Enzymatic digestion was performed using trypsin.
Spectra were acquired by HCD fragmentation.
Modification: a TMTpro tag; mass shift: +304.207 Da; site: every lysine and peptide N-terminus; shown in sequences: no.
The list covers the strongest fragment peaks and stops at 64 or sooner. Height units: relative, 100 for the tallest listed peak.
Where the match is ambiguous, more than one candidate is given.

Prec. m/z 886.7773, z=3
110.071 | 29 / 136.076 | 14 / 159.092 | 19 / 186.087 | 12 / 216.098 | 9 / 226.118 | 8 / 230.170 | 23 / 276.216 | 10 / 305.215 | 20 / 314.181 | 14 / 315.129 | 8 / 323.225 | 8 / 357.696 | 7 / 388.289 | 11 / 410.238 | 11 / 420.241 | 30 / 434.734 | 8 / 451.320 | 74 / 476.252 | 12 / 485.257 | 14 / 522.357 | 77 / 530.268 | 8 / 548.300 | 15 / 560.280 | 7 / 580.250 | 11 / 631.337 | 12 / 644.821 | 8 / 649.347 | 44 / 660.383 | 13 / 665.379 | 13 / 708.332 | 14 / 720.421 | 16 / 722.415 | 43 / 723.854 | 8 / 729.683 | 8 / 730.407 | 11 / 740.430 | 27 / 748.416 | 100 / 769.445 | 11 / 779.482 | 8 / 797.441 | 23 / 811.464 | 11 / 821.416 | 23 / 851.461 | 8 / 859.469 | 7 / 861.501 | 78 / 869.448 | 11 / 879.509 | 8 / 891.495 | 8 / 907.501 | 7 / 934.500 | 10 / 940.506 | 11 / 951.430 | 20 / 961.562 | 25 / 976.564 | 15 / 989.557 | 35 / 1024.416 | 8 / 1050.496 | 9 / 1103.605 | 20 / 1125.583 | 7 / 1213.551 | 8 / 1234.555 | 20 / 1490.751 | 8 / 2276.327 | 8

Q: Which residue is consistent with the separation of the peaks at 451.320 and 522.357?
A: The residue mass of alanine (A) is 71.037, which matches the gap of 71.037.

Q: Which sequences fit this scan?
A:
1. DQTVIQNTDGNNNEAW[Dioxidation]AK [90%]

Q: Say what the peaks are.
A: y1 = 451.32; y2 = 522.36; y3 = 740.43; y4 = 811.46; y5 = 940.51; b1 = 420.24; b2 = 548.30; b3 = 649.35; b4 = 748.42; b5 = 861.50; b6 = 989.56; b7 = 1103.61; b11 = 1490.75; y3-H2O = 722.42; b3-H2O = 631.34; b4-H2O = 730.41; a4 = 720.42; a6 = 961.56; NT internal = 216.10; NEA internal = 315.13; Imm-W = 159.09; cleaved tag = 305.22

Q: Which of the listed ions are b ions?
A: b1, b2, b3, b4, b5, b6, b7 and b11.

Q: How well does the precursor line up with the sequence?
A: That is an error of -2.9 ppm, since the calculated m/z is 886.7799.